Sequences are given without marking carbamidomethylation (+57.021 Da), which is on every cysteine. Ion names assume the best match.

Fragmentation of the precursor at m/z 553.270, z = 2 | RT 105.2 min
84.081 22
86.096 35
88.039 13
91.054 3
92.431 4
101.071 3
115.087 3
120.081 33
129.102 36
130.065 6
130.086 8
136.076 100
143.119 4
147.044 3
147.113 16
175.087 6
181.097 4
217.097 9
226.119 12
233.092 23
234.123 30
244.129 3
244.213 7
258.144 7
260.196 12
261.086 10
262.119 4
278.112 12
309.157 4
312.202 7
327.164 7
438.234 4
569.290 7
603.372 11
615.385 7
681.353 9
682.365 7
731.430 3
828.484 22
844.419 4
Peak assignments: imm. K-17 84.081 | imm. Q 101.071 | imm. F 120.081 | y1-18 129.102 | y1-17 130.086 | imm. Y 136.076 | y1 147.113 | internal-SGV-18 226.119 | a2 234.123 | internal-SGV 244.129 | y2-17 258.144 | b2 262.119 | y3 438.234 | y6 681.353 | y7 844.419
Putative peptide: NFYSGVYQK
ID confidence: fairly confident
Formula: C52H72N12O15
Monoisotopic mass: 1104.5240 Da
Matched intensity: 56%
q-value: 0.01
Neutral mass: 1104.525 Da
Order taken from the database: N1-F2, S4-V6, Y7-Q8

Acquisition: The sample: organism: Helicobacter pylori. The protein sample was treated with trypsin for digestion.